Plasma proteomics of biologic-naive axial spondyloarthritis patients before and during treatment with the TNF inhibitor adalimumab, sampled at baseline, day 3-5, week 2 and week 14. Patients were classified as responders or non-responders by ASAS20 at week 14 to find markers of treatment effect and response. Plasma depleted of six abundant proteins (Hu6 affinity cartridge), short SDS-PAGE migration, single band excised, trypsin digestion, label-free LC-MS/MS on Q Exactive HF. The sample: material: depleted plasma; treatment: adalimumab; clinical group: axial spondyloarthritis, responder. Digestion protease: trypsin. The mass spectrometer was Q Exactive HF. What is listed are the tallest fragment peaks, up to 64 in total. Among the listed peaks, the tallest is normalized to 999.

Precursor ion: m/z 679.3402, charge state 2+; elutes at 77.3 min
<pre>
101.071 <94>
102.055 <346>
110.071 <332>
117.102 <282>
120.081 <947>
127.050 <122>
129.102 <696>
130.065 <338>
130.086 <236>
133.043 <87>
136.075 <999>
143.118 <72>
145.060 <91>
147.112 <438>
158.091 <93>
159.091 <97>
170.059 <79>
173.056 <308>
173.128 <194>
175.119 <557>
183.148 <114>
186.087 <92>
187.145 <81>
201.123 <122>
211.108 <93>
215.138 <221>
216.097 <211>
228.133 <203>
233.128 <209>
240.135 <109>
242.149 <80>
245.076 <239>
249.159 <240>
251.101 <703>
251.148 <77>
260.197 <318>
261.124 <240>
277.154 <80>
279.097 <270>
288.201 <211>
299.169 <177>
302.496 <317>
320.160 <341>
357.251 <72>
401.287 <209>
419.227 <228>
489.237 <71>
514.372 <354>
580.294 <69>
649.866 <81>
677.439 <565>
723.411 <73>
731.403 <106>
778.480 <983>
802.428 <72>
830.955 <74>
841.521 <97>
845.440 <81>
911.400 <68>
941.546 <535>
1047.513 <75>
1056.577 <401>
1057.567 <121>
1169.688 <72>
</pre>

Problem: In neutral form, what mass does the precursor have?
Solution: In daltons, 1356.666, from (m/z − 1.00728) × 2.

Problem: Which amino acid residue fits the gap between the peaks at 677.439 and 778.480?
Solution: Between the peaks lies a gap of 101.041, matching threonine (T), for which the residue mass is 101.048.

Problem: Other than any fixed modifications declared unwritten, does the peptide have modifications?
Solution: No, none.

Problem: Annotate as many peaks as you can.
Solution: y1 +R (175.119), y2 +L (288.201), y3 +I (401.287), y4 +L (514.372), y5 +Y (677.439), y6 +T (778.480), y7 +Y (941.546), y8 +D (1056.577), b2 +GD (173.056), y1-NH3 (158.091), a2 (145.060), Imm-E (102.055), Imm-Y (136.075)

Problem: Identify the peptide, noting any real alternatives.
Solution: GDEDYTYLILR, 99%

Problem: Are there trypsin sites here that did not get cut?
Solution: There are none.

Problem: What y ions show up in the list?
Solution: y1, y2, y3, y4, y5, y6, y7 and y8.

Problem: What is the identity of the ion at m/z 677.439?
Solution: mz=677.439; ion=y5; description=the last 5 residues (YLILR), charge 1+